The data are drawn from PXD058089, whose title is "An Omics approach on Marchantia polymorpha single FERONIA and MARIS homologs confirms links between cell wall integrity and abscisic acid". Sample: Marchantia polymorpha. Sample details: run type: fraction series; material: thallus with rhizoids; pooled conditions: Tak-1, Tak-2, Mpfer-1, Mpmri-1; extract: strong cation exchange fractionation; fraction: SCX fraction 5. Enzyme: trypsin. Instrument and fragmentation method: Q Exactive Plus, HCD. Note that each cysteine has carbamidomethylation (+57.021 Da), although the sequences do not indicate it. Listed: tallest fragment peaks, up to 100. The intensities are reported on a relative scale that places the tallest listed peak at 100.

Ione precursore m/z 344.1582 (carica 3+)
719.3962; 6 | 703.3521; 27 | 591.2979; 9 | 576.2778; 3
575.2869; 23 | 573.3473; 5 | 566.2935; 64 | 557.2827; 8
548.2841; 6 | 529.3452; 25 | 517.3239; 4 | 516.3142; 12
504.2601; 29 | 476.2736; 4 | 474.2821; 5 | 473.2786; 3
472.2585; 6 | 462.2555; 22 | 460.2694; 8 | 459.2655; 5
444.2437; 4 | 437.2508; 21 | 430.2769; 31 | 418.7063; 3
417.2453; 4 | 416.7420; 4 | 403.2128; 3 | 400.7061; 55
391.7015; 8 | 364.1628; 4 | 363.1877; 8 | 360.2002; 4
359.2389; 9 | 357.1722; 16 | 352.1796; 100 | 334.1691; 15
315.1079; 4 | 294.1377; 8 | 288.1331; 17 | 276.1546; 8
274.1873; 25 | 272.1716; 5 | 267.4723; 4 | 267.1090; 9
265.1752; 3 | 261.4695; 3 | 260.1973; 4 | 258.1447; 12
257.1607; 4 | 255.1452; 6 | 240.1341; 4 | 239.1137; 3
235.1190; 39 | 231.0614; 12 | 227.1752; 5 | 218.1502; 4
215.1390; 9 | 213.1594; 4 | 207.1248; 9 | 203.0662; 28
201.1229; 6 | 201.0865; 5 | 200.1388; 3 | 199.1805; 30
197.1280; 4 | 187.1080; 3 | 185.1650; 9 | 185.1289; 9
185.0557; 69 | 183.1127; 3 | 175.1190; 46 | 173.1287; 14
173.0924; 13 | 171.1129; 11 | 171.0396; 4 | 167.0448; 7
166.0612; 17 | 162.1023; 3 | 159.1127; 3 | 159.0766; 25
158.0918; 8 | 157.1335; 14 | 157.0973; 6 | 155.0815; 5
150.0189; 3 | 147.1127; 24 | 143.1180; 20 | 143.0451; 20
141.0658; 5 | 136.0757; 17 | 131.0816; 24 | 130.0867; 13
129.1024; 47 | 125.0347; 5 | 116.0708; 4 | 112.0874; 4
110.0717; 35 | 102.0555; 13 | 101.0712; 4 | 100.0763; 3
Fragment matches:
102.06	immonium E
110.07	immonium H
112.09	immonium R-NH3
136.08	immonium Y
158.09	y1-NH3
175.12	y1
203.07	a2
231.06	b2
257.16	y2-NH3
267.47	y6+++
274.19	y2
352.18	y5++
364.16	PHE internal
391.70	y6-H2O++
400.71	y6++
437.25	y3
548.28	y4-H2O
566.29	y4
703.35	y5
Proposed peptide: DDPHEYVR [firm]
Formula: C44H63N13O16; Calculated monoisotopic mass: 1029.4516 Da; Matched intensity: 36%; Order taken from the database: none